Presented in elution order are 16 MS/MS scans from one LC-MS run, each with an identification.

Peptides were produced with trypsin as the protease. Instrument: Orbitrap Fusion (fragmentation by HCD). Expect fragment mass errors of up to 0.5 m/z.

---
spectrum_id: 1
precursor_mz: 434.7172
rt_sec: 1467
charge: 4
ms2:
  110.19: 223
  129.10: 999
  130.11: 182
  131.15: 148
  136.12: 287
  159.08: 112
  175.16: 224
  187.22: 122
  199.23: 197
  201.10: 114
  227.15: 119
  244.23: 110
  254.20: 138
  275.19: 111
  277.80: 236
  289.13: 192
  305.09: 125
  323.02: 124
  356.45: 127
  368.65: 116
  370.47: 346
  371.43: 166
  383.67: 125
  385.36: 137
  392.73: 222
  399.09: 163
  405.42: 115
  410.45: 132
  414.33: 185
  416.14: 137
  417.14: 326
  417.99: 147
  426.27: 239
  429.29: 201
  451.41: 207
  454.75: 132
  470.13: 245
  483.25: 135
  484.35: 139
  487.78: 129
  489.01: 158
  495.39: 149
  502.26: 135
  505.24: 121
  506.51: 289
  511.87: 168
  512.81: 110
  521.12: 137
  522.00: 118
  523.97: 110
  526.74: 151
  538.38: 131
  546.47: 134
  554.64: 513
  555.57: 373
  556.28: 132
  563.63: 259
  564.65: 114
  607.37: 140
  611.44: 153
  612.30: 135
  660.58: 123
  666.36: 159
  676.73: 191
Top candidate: GTLIKDPCNKCHGHGR (prob. 90%)
Annotation: 175.16 is y1+ | 426.27 is y4+ | 666.36 is y6+ | 454.75 is y8++ | 506.51 is y9++ | 554.64 is y10++ | 370.47 is y10+++ | 159.08 is b2+ | 385.36 is b4+ | 254.20 is b3-H2O+ | 495.39 is b5-H2O+ | 244.23 is a3+ | 110.19 is Imm-H

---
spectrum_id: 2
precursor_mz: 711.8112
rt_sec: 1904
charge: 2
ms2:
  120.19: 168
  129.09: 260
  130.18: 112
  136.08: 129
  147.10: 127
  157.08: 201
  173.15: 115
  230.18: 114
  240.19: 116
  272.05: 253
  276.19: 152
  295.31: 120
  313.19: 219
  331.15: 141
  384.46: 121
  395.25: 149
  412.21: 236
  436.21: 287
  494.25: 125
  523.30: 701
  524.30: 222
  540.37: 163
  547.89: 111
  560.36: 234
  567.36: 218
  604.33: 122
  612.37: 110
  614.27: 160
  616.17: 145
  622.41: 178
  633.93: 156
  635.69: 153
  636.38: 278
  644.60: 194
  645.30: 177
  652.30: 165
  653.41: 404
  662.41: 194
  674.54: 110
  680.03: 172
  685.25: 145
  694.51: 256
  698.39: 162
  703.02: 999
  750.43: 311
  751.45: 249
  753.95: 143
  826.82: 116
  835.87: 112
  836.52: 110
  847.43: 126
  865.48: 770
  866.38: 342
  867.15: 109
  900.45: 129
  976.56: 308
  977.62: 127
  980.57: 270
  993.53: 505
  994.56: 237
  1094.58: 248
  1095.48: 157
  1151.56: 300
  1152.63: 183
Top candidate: VGDGTQDNLSGCEK (prob. 90%)
Annotation: 147.10 is y1+ | 276.19 is y2+ | 436.21 is y4+ | 523.30 is y5+ | 636.38 is y6+ | 750.43 is y7+ | 865.48 is y8+ | 993.53 is y9+ | 1094.58 is y10+ | 547.89 is y10++ | 1151.56 is y11+ | 633.93 is y12++ | 662.41 is y13++ | 157.08 is b2+ | 272.05 is b3+ | 900.45 is b9+ | 847.43 is y8-H2O+ | 653.41 is y13-H2O++ | 412.21 is b5-H2O+ | 540.37 is b6-H2O+ | 129.09 is a2+ or y1-H2O+ | 703.02 is prec-H2O++ | 524.30 is y5+ M+1 | 866.38 is y8+ M+1 | 994.56 is y9+ M+1 | 1095.48 is y10+ M+1 | 1152.63 is y11+ M+1

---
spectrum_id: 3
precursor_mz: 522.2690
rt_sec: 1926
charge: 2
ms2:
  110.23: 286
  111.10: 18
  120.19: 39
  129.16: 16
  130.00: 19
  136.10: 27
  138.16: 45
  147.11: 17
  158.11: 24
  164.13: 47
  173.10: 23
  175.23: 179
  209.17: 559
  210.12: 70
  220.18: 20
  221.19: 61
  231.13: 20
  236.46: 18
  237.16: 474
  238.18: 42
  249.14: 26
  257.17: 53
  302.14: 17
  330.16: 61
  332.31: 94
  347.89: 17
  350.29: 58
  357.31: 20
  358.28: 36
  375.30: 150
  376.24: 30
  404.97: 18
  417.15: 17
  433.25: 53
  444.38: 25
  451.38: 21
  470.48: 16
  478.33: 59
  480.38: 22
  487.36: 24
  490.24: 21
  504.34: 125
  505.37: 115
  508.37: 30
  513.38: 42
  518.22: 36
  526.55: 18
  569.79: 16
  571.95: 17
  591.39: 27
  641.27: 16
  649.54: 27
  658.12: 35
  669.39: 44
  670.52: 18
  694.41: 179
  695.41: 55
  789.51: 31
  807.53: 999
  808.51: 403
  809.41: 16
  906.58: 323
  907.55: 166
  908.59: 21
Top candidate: HVLCTDISR (prob. 90%)
Annotation: 175.23 is y1+ | 375.30 is y3+ | 490.24 is y4+ | 591.39 is y5+ | 694.41 is y6+ | 807.53 is y7+ | 906.58 is y8+ | 237.16 is b2+ | 350.29 is b3+ | 669.39 is b6+ | 158.11 is y1-NH3+ | 358.28 is y3-NH3+ | 789.51 is y7-H2O+ | 332.31 is b3-H2O+ | 209.17 is a2+ | 513.38 is prec-H2O++ | 376.24 is y3+ M+1 | 670.52 is b6+ M+1 | 695.41 is y6+ M+1 | 808.51 is y7+ M+1 | 907.55 is y8+ M+1

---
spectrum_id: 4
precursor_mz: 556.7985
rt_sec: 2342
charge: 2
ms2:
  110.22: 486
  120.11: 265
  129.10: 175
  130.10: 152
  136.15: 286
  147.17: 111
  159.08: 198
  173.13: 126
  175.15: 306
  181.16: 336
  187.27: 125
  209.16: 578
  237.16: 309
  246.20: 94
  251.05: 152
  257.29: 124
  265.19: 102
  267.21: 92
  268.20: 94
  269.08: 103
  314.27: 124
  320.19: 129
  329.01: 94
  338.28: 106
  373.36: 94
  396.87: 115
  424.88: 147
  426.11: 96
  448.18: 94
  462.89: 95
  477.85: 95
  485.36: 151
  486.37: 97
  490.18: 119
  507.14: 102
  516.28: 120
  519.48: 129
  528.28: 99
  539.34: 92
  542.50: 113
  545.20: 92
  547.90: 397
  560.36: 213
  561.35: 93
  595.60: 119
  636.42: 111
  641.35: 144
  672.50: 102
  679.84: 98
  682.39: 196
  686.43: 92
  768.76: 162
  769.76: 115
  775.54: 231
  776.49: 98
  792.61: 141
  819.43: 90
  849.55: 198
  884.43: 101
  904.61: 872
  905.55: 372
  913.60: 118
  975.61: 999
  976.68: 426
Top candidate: HAECSVLVVR (prob. 90%)
Annotation: 175.15 is y1+ | 373.36 is y3+ | 486.37 is y4+ | 672.50 is y6+ | 775.54 is y7+ | 904.61 is y8+ | 975.61 is y9+ | 209.16 is b2+ | 338.28 is b3+ | 528.28 is b5+ | 320.19 is b3-H2O+ | 181.16 is a2+ | 547.90 is prec-H2O++ | 776.49 is y7+ M+1 | 905.55 is y8+ M+1 | 976.68 is y9+ M+1

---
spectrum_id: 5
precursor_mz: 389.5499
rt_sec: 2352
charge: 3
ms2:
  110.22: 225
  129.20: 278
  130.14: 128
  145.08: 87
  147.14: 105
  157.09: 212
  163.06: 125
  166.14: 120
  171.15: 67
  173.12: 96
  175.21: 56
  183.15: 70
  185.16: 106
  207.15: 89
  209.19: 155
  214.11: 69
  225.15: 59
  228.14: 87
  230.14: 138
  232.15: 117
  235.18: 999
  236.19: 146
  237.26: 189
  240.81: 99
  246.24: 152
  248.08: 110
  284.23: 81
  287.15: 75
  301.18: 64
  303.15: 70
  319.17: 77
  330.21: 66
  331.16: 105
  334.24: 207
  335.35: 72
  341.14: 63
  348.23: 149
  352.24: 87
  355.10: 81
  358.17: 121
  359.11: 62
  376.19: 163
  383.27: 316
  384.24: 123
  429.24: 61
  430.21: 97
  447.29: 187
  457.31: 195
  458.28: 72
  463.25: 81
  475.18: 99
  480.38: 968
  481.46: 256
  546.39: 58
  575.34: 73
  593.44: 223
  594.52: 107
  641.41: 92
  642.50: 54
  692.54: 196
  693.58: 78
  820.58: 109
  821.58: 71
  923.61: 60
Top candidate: VGSCGAVLPHVK (prob. 90%)
Annotation: 147.14 is y1+ | 246.24 is y2+ | 383.27 is y3+ | 480.38 is y4+ | 240.81 is y4++ | 593.44 is y5+ | 692.54 is y6+ | 820.58 is y8+ | 923.61 is y9+ | 157.09 is b2+ | 475.18 is b6+ | 575.34 is y5-H2O+ | 319.17 is a4+ | 376.19 is a5+ | 129.20 is a2+ or y1-H2O+ | 110.22 is Imm-H | 481.46 is y4+ M+1 | 594.52 is y5+ M+1 | 693.58 is y6+ M+1 | 821.58 is y8+ M+1

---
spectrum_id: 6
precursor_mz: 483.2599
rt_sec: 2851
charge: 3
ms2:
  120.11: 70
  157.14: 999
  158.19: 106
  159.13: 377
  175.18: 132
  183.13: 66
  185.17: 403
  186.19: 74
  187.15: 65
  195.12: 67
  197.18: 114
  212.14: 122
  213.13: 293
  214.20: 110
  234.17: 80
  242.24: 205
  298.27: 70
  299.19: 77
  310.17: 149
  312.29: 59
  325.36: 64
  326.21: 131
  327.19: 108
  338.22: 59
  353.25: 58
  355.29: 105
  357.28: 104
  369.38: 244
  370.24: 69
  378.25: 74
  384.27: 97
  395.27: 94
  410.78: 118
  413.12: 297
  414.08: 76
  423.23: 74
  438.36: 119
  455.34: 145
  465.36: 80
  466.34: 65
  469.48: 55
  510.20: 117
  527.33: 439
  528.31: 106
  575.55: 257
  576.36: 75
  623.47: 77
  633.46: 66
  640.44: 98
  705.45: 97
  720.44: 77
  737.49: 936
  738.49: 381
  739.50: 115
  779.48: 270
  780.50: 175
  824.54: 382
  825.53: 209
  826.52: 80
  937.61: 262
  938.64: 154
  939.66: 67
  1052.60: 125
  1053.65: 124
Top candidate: AINPDLSPINTHR (prob. 99%)
Elemental formula: C62H102N20O20
Calculated monoisotopic mass: 1446.7579 Da
Annotation: 175.18 is y1+ | 312.29 is y2+ | 527.33 is y4+ | 640.44 is y5+ | 737.49 is y6+ | 369.38 is y6++ | 824.54 is y7+ | 937.61 is y8+ | 469.48 is y8++ | 1052.60 is y9+ | 575.55 is y10++ | 384.27 is y10+++ | 185.17 is b2+ | 299.19 is b3+ | 395.27 is y3-H2O+ | 720.44 is y6-NH3+ | 378.25 is b4-H2O+ | 157.14 is y1-H2O+ or a2+ | 413.12 is y7++ or y3+ | 528.31 is y4+ M+1 | 738.49 is y6+ M+1 | 825.53 is y7+ M+1 | 938.64 is y8+ M+1

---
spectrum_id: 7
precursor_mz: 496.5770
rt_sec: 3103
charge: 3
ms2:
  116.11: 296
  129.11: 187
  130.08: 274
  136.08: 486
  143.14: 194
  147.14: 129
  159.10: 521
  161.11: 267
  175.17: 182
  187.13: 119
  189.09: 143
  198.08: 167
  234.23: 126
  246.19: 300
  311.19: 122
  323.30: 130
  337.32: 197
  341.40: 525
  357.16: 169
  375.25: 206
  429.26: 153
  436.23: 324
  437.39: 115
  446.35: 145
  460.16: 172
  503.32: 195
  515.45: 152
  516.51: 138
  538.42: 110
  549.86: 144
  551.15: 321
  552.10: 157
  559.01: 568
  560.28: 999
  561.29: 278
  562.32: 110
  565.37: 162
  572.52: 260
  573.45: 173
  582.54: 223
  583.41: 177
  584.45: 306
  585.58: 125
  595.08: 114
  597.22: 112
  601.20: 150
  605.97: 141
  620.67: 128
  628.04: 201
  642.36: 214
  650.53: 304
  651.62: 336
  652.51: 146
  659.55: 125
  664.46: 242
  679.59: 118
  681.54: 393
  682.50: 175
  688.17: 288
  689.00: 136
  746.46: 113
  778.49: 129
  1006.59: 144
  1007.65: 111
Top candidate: STVGHDLNLDVCSK (prob. 90%)
Annotation: 147.14 is y1+ | 234.23 is y2+ | 337.32 is y3+ | 436.23 is y4+ | 551.15 is y5+ | 664.46 is y6+ | 778.49 is y7+ | 446.35 is y8++ | 1006.59 is y9+ | 572.52 is y10++ | 601.20 is y11++ | 650.53 is y12++ | 189.09 is b2+ | 597.22 is b6+ | 628.04 is b12++ | 129.11 is y1-H2O+ | 161.11 is a2+ | 437.39 is y4+ M+1 | 552.10 is y5+ M+1 | 1007.65 is y9+ M+1

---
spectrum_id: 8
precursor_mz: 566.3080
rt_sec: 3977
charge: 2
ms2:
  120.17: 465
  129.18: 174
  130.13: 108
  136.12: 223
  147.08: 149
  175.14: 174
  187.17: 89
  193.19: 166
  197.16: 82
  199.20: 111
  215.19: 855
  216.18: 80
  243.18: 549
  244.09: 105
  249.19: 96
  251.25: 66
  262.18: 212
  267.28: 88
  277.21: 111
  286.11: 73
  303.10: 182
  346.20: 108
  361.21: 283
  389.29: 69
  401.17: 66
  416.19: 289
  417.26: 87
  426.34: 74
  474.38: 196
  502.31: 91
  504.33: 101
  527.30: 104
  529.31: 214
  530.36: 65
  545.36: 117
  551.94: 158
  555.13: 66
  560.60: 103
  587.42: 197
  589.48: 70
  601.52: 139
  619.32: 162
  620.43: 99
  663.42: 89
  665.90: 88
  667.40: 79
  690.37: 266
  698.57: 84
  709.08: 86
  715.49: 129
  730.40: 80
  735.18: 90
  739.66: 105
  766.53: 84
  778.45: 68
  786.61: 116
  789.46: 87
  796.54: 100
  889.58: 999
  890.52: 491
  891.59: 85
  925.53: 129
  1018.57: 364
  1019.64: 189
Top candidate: LECAQLIVDK (prob. 90%)
Annotation: 147.08 is y1+ | 262.18 is y2+ | 361.21 is y3+ | 474.38 is y4+ | 587.42 is y5+ | 715.49 is y6+ | 786.61 is y7+ | 889.58 is y8+ | 1018.57 is y9+ | 243.18 is b2+ | 346.20 is b3+ | 417.26 is b4+ | 545.36 is b5+ | 129.18 is y1-H2O+ | 527.30 is b5-H2O+ | 215.19 is a2+ | 389.29 is a4+ | 890.52 is y8+ M+1 | 1019.64 is y9+ M+1

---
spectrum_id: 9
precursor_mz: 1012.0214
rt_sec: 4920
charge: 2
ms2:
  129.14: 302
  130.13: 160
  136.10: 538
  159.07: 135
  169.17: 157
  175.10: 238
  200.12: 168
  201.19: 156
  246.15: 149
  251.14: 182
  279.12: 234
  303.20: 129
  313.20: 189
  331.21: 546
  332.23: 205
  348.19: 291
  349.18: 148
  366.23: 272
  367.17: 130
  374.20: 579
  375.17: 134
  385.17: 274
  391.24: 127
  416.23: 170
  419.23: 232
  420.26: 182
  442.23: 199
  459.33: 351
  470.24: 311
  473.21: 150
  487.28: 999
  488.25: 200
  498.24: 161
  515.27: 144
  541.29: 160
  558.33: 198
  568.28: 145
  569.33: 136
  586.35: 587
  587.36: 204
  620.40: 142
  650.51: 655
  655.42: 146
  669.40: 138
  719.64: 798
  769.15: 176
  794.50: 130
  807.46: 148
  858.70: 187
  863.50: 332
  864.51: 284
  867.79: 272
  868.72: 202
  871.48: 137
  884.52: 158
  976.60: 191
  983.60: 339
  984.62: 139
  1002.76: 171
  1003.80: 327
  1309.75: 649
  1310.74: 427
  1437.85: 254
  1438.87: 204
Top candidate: ACAQLVKPGGDVFFSTLNR (prob. 90%)
Annotation: 884.52 is y7+ | 983.60 is y8+ | 1309.75 is y12+ | 655.42 is y12++ | 1437.85 is y13+ | 719.64 is y13++ | 769.15 is y14++ | 976.60 is y18++ | 246.15 is b3+ | 374.20 is b4+ | 487.28 is b5+ | 586.35 is b6+ | 385.17 is y3-NH3+ | 470.24 is b5-NH3+ | 568.28 is b6-H2O+ | 794.50 is b8-NH3+ | 459.33 is a5+ | 558.33 is a6+ | 175.10 is b2+ or y1+ | 375.17 is b4+ M+1 | 488.25 is b5+ M+1 | 587.36 is b6+ M+1 | 984.62 is y8+ M+1 | 1310.74 is y12+ M+1 | 1438.87 is y13+ M+1

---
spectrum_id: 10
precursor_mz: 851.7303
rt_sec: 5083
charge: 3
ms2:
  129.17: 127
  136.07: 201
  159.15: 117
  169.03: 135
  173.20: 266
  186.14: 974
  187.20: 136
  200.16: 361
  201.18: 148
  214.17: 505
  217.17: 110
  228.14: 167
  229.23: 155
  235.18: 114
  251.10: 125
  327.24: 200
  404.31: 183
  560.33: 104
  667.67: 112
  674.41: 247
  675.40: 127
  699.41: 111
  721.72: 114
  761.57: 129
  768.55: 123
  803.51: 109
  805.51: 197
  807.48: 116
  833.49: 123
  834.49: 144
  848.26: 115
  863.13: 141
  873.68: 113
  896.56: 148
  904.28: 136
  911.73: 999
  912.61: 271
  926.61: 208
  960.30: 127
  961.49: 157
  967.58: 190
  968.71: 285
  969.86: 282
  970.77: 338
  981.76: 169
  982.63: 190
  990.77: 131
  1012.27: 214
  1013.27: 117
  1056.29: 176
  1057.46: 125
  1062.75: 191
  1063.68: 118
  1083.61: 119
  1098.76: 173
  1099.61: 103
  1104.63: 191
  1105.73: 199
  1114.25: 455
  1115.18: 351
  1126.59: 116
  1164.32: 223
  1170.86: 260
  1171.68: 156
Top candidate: NVLCTSNPYESQLHAEAYEWAK (prob. 90%)
Annotation: 404.31 is y3+ | 896.56 is y7+ | 967.58 is y8+ | 1104.63 is y9+ | 863.13 is y14++ | 911.73 is y15++ | 968.71 is y16++ | 1012.27 is y17++ | 1062.75 is y18++ | 1114.25 is y19++ | 1170.86 is y20++ | 214.17 is b2+ | 327.24 is b3+ | 129.17 is y1-H2O+ | 200.16 is y2-H2O+ | 186.14 is a2+ | 136.07 is Imm-Y | 159.15 is Imm-W

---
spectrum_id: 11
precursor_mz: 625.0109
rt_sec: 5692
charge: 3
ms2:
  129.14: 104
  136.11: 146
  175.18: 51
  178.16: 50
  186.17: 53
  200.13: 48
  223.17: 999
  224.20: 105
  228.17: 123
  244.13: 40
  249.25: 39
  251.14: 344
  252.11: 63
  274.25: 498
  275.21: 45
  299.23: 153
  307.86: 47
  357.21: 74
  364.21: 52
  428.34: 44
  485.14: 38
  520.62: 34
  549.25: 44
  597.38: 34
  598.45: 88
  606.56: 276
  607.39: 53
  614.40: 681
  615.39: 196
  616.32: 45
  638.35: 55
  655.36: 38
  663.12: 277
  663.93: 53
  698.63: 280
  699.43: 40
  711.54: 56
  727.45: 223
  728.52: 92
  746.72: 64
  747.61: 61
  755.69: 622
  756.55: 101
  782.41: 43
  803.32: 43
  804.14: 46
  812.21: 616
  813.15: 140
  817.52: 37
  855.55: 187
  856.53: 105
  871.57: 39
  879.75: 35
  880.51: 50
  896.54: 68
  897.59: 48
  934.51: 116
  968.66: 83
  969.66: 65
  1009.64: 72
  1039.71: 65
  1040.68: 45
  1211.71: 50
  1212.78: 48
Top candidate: SYLNALGDALKIPQDVR (prob. 99%)
Elemental formula: C83H137N23O26
Calculated monoisotopic mass: 1872.0105 Da
Annotation: 175.18 is y1+ | 274.25 is y2+ | 614.40 is y5+ | 307.86 is y5++ | 727.45 is y6+ | 855.55 is y7+ | 428.34 is y7++ | 968.66 is y8+ | 1039.71 is y9+ | 1211.71 is y11+ | 606.56 is y11++ | 663.12 is y12++ | 698.63 is y13++ | 755.69 is y14++ | 812.21 is y15++ | 251.14 is b2+ | 364.21 is b3+ | 549.25 is b5+ | 223.17 is a2+ | 136.11 is Imm-Y | 615.39 is y5+ M+1 | 728.52 is y6+ M+1 | 856.53 is y7+ M+1 | 969.66 is y8+ M+1 | 1040.68 is y9+ M+1 | 1212.78 is y11+ M+1

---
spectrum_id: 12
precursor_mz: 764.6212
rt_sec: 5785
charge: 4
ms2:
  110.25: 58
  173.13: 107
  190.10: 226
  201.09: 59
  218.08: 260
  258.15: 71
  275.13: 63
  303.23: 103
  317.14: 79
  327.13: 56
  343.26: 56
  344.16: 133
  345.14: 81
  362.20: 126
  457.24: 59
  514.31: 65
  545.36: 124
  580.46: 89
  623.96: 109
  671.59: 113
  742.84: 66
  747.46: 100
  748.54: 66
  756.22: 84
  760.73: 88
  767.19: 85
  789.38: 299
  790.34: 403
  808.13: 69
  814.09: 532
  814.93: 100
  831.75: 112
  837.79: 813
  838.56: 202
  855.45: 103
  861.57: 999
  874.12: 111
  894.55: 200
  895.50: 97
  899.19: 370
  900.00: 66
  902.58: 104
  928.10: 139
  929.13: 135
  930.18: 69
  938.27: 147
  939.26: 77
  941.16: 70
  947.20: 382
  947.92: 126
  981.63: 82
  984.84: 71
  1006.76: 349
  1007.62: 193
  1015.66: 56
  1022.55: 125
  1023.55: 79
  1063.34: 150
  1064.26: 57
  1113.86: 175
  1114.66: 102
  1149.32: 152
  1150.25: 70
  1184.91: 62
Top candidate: NCGSLAAAAATLHQTQSALSHQFSDLEQR (prob. 90%)
Annotation: 303.23 is y2+ | 545.36 is y4+ | 747.46 is y6+ | 894.55 is y7+ | 1022.55 is y8+ | 580.46 is y9++ | 623.96 is y10++ | 874.12 is y15++ | 938.27 is y16++ | 1006.76 is y17++ | 1063.34 is y18++ | 1113.86 is y19++ | 742.84 is y19+++ | 1149.32 is y20++ | 1184.91 is y21++ | 790.34 is y21+++ | 861.57 is y24+++ | 899.19 is y25+++ | 928.10 is y26+++ | 947.20 is y27+++ | 218.08 is b2+ | 275.13 is b3+ | 362.20 is b4+ | 201.09 is b2-NH3+ | 258.15 is b3-NH3+ | 344.16 is b4-H2O+ | 457.24 is b5-H2O+ | 190.10 is a2+ | 837.79 is y23+++ or b25+++ | 110.25 is Imm-H | 895.50 is y7+ M+1 | 1023.55 is y8+ M+1

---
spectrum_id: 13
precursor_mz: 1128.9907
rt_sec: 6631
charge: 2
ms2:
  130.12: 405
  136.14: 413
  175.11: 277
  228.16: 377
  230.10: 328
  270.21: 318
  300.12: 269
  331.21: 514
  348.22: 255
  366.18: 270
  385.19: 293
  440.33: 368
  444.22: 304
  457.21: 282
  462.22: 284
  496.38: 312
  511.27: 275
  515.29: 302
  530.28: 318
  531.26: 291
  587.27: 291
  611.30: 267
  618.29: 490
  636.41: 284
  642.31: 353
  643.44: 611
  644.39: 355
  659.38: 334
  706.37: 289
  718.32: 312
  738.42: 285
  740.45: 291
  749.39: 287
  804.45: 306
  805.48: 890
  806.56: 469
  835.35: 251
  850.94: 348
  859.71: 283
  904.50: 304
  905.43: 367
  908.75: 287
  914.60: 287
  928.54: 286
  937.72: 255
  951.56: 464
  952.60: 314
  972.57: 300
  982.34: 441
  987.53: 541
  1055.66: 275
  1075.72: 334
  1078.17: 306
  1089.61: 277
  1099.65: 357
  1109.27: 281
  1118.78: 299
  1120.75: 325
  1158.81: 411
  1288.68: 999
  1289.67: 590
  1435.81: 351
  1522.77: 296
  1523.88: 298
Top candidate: ENSMACVSFPTCPLAMAEAER (prob. 90%)
Annotation: 175.11 is y1+ | 706.37 is y6+ | 987.53 is y9+ | 1288.68 is y12+ | 1435.81 is y13+ | 1522.77 is y14+ | 331.21 is b3+ | 462.22 is b4+ | 636.41 is b6+ | 1055.66 is y20-H2O++ | 444.22 is b4-H2O+ | 515.29 is b5-H2O+ | 618.29 is b6-H2O+ | 804.45 is b8-H2O+ | 951.56 is b9-H2O+ | 718.32 is b7-NH3+ or y13++ | 952.60 is b9-H2O+ M+1 | 1289.67 is y12+ M+1 | 1523.88 is y14+ M+1

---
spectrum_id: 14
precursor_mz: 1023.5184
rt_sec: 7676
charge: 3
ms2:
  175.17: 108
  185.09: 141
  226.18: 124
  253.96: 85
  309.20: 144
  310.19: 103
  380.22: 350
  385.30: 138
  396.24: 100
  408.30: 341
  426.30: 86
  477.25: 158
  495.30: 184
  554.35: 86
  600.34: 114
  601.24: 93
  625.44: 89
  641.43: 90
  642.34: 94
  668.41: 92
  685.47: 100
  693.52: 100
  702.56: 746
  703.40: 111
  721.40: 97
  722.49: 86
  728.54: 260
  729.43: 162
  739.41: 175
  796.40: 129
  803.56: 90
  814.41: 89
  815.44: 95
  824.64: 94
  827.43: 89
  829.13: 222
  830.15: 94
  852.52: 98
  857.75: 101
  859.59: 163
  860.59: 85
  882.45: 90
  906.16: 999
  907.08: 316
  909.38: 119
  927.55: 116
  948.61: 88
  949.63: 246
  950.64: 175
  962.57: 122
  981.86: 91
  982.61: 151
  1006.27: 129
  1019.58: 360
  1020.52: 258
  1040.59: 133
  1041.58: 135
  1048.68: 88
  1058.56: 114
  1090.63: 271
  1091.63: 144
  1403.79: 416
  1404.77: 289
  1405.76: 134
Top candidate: LATMSNPVLMLSPGPGVPSEAGCMPELLTR (prob. 90%)
Annotation: 175.17 is y1+ | 728.54 is y6+ | 859.59 is y7+ | 962.57 is y8+ | 1019.58 is y9+ | 1090.63 is y10+ | 1403.79 is y13+ | 702.56 is y13++ | 829.13 is y16++ | 857.75 is y17++ | 906.16 is y18++ | 949.63 is y19++ | 1006.27 is y20++ | 185.09 is b2+ | 814.41 is b8+ | 927.55 is b9+ | 1058.56 is b10+ | 600.34 is b6-H2O+ | 796.40 is b8-H2O+ | 1040.59 is b10-H2O+ | 1041.58 is b10-NH3+ | 824.64 is b17-H2O++ | 860.59 is y7+ M+1 | 1020.52 is y9+ M+1 | 1091.63 is y10+ M+1 | 1404.77 is y13+ M+1

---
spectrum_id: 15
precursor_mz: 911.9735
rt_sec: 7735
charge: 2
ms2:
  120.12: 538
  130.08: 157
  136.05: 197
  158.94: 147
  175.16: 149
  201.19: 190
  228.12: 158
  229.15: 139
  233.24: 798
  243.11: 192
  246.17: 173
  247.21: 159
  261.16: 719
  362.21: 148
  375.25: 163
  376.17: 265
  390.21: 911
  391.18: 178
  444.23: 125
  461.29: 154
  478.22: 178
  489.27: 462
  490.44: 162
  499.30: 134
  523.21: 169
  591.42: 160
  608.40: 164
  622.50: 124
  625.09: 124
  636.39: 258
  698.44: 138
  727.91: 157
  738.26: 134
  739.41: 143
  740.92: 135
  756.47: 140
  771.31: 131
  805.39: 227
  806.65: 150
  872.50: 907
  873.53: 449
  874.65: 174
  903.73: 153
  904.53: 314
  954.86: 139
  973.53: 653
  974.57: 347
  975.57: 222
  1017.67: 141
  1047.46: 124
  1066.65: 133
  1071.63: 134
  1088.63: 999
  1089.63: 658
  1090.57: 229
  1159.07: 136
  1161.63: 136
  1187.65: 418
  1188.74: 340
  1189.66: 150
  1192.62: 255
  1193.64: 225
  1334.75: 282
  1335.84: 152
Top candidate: FIEVFVDTPLAICEAR (prob. 90%)
Annotation: 175.16 is y1+ | 246.17 is y2+ | 375.25 is y3+ | 478.22 is y4+ | 591.42 is y5+ | 872.50 is y8+ | 973.53 is y9+ | 1088.63 is y10+ | 1187.65 is y11+ | 1334.75 is y12+ | 261.16 is b2+ | 390.21 is b3+ | 489.27 is b4+ | 636.39 is b5+ | 1161.63 is b10+ | 228.12 is y2-H2O+ | 243.11 is b2-H2O+ | 233.24 is a2+ | 362.21 is a3+ | 461.29 is a4+ | 608.40 is a5+ | 391.18 is b3+ M+1 | 490.44 is b4+ M+1 | 873.53 is y8+ M+1 | 974.57 is y9+ M+1 | 1089.63 is y10+ M+1 | 1188.74 is y11+ M+1 | 1335.84 is y12+ M+1

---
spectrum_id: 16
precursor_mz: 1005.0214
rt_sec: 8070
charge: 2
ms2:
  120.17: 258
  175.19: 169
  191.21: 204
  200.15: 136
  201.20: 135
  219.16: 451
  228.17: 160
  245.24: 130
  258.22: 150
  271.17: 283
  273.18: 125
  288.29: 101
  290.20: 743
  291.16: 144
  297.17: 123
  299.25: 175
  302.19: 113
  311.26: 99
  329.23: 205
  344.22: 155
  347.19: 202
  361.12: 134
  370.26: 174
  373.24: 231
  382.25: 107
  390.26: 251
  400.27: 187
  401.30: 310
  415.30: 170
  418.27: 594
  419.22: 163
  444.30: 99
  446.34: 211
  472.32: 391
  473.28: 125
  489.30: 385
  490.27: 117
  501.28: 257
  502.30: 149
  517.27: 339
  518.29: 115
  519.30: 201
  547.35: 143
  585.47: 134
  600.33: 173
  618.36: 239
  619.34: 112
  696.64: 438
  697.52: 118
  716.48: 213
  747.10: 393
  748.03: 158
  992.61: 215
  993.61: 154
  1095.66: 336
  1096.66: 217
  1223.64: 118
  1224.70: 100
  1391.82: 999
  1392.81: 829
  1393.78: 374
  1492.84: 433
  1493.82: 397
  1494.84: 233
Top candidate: AFAAGVTPAQCFEMLALIR (prob. 90%)
Annotation: 175.19 is y1+ | 288.29 is y2+ | 401.30 is y3+ | 472.32 is y4+ | 585.47 is y5+ | 716.48 is y6+ | 992.61 is y8+ | 1095.66 is y9+ | 1223.64 is y10+ | 1391.82 is y12+ | 696.64 is y12++ | 1492.84 is y13+ | 747.10 is y13++ | 219.16 is b2+ | 290.20 is b3+ | 361.12 is b4+ | 418.27 is b5+ | 517.27 is b6+ | 618.36 is b7+ | 271.17 is y2-NH3+ | 273.18 is b3-NH3+ | 344.22 is b4-NH3+ | 400.27 is b5-H2O+ | 600.33 is b7-H2O+ | 191.21 is a2+ | 390.26 is a5+ | 489.30 is a6+ | 120.17 is Imm-F | 419.22 is b5+ M+1 | 473.28 is y4+ M+1 | 518.29 is b6+ M+1 | 619.34 is b7+ M+1 | 993.61 is y8+ M+1 | 1096.66 is y9+ M+1 | 1224.70 is y10+ M+1 | 1392.81 is y12+ M+1 | 1493.82 is y13+ M+1